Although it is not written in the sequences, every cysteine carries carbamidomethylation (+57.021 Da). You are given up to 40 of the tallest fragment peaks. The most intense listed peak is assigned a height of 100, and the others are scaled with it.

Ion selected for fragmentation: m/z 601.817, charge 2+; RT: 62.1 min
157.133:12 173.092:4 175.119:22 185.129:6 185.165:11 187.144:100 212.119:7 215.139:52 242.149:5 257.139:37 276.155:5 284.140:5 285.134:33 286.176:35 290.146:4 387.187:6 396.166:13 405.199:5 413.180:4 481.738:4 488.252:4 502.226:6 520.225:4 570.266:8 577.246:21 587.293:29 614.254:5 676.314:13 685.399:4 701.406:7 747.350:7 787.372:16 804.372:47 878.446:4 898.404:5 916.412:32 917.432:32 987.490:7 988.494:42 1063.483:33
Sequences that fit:
1. TIAIGAVGDEEK: 99%
Formula: C51H87N13O20
Explained intensity: 52%
Backbone bonds with an ion: 9 of 11
Protein match: Metallopeptidase, family M24 (SPO2857, Q5LPJ1)
Protein positions: 412-423
Precursor neutral mass: 1201.619 Da
Labelled peaks:
276.155,y2
405.199,y3
520.225,y4
577.246,y5
676.314,y6
747.350,y7
804.372,y8
988.494,y10
215.139,b2
286.176,b3
387.187,y3-H2O
187.144,a2
157.133,internal IA-CO
185.129,internal IA
242.149,internal AIG
Likely interfering peptide: HFEAEPWER/2 at m/z 600.77, with y1 175.119, b2 285.134, y4 587.293, b5 614.254, y6 787.372, y7 916.412, y8 1063.483

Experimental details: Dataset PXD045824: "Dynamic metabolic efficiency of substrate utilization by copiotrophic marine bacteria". Organisms in this study: Alteromonas macleodii and Ruegeria pomeroyi DSS-3. Experimental condition: strain: DSS-3; material: cells; medium: glucose + acetate. enzyme=trypsin. MS/MS acquired on Orbitrap Fusion.